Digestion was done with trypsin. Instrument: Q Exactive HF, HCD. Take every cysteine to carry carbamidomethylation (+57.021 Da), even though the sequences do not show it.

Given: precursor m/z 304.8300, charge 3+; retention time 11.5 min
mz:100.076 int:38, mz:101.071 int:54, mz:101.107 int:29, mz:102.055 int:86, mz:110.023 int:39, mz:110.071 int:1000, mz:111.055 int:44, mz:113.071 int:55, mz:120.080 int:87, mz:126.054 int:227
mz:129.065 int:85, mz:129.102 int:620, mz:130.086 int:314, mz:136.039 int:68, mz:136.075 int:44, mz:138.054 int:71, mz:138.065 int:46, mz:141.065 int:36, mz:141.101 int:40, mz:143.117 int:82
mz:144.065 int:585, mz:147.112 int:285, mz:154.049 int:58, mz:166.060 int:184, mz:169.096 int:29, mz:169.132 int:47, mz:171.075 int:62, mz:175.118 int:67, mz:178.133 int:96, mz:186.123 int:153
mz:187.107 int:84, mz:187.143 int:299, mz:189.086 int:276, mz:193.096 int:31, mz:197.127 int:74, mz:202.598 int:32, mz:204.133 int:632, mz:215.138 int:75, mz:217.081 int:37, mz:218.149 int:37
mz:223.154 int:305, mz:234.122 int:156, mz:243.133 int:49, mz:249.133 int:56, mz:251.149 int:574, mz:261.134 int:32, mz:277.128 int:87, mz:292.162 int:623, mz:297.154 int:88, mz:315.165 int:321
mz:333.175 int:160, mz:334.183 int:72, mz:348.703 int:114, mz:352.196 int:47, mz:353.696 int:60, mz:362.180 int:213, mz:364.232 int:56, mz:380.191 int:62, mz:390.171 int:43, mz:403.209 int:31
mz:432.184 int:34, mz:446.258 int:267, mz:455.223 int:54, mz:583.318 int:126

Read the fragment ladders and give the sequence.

The precursor sits at m/z 304.8300 with charge 3+, so the neutral mass is 911.468 Da.

y ladder from the C-terminus, baseline water + proton = 19.018:
y1 147.112: +128.094 = K
y2 204.133: +57.021 = G
y3 333.175: +129.042 = E
y4 446.258: +113.083 = L/I
y5 583.318: +137.060 = H
Interval from the last y ion to the full peptide (MH+): 329.16 = a gap (residues unknown)

Sequence with mass gaps: [329.16 Da]HLEGK. I and L are not distinguished.

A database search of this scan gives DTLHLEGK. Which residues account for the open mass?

329.16: DTL, 329.159 by calculation
Its calculated mass is 911.471 Da, and the precursor gives 911.468.

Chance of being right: 99%
Fragment matches: [(101.107, "imm. K"), (102.055, "imm. E"), (110.071, "imm. H"), (129.102, "y1-H2O"), (130.086, "y1-NH3"), (147.112, "y1"), (186.123, "y2-H2O"), (187.107, "y2-NH3"), (187.143, "internal TL-CO"), (189.086, "a2"), (197.127, "internal TL-H2O"), (204.133, "y2"), (215.138, "internal TL"), (217.081, "b2"), (223.154, "internal LH-CO"), (243.133, "internal LE"), (251.149, "internal LH"), (292.162, "y5^2"), (315.165, "y3-H2O"), (333.175, "y3"), (334.183, "internal TLH-H2O"), (348.703, "y6^2"), (352.196, "internal TLH"), (362.180, "internal HLE-H2O"), (364.232, "internal LHL"), (380.191, "internal HLE"), (446.258, "y4"), (583.318, "y5")]